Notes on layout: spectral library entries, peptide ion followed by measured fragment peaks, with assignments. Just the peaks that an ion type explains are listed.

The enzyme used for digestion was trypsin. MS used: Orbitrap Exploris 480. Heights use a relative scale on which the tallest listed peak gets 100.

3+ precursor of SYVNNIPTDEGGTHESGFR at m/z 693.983
120.081   6 (Imm-F)
136.076   4 (Imm-Y)
175.119   4 (y1)
214.119   3 (VN internal)
223.108   16 (a2)
229.093   7 (NN internal)
251.103   9 (b2)
328.162   5 (VNN internal)
466.243   3 (y4)
595.283   2 (y5)
732.343   4 (y6)
890.410   3 (y8)
947.432   15 (y9)
1058.460   4 (y10-H2O)
1076.477   13 (y10)
1191.502   16 (y11)
1292.549   17 (y12)
1371.604   10 (y13-H2O)
1389.603   100 (y13)
1502.688   4 (y14)
Posterior probability: 0.99

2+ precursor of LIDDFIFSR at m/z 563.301
120.081   25 (Imm-F)
175.119   8 (y1)
199.181   40 (a2)
201.124   6 (ID-CO internal)
227.176   7 (b2)
229.119   5 (ID internal)
344.146   5 (IDD internal)
378.130   8 (DDF internal)
392.193   4 (y3-NH3)
409.219   7 (y3)
522.303   7 (y4)
669.372   29 (y5)
784.398   23 (y6)
899.425   100 (y7)
1012.510   18 (y8)
Posterior probability: 0.99